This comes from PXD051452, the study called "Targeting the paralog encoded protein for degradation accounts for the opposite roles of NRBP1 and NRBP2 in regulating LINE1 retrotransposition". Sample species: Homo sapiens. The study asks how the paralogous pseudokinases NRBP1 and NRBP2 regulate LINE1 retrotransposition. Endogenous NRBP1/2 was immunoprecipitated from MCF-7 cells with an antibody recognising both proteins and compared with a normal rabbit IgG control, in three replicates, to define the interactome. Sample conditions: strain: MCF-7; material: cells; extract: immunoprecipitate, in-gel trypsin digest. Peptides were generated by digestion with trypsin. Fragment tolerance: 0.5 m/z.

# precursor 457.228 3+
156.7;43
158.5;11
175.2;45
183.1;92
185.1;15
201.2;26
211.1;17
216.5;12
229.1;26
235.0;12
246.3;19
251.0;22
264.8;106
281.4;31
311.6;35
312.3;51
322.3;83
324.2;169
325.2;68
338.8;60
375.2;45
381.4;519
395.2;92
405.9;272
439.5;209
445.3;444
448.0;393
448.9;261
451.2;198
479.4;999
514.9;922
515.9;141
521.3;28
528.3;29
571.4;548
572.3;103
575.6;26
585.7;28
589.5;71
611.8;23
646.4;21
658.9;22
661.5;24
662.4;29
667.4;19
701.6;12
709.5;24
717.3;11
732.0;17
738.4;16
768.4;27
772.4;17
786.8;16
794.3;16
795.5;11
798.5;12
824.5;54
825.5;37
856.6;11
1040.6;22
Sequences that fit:
- EVLAGKEDSEHR	99%
Matched intensity: 58%
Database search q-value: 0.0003
Source protein: Pericentrin (PCNT, O95613)
Position in protein: 1349-1360
Organism: Homo sapiens
Measured neutral mass: 1368.662 Da
Ions assigned: 156.7 y2^2+ | 175.2 y1 | 201.2 a2 | 229.1 b2 | 264.8 y4^2+ | 312.3 y2 | 322.3 y5^2+ | 324.2 b3-H2O | 381.4 y10^3+ | 395.2 b4-H2O | 479.4 y8^2+ | 514.9 y9^2+ | 528.3 y4 | 571.4 y10^2+ | 589.5 b11-H2O^2+ | 611.8 y11-H2O^2+ | 709.5 b7-H2O | 772.4 y6 | 824.5 b8-H2O | 825.5 b8-H2O isotope | 1040.6 b10-H2O